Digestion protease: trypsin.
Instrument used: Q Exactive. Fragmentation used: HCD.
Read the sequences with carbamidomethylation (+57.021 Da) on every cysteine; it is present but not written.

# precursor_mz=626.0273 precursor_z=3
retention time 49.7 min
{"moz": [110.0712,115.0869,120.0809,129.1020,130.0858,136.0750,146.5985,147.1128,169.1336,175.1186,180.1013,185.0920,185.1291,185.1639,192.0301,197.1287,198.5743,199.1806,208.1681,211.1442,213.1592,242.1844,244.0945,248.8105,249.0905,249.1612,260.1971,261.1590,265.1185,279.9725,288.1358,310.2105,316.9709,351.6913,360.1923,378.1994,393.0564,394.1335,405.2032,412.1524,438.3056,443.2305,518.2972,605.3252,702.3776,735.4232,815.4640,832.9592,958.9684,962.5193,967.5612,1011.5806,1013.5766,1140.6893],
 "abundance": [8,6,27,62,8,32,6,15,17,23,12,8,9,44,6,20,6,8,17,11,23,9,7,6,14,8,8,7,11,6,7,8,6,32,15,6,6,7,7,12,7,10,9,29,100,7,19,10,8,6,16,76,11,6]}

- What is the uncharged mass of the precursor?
  (m/z − 1.00728) × 3 = 1875.060 Da.

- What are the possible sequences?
  VLM(ox)TYLKPVLPSLTER
Probability correct: 0.99

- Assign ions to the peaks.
  136.08 = Imm-Y | 169.13 = internal-PV-28 | 175.12 = y1 | 185.09 = internal-PS | 185.16 = a2 | 197.13 = internal-PV | 211.14 = internal-LP | 213.16 = b2 | 242.18 = internal-LK | 249.09 = internal-M(ox)T | 265.12 = internal-TY | 310.21 = internal-PVL | 351.69 = y6^2 | 360.19 = b3 | 378.20 = internal-TYL | 405.20 = y3 | 412.15 = internal-M(ox)TY | 438.31 = internal-LKPV | 443.23 = b4-18 | 518.30 = y4 | 605.33 = y5 | 702.38 = y6 | 815.46 = y7 | 1011.58 = y9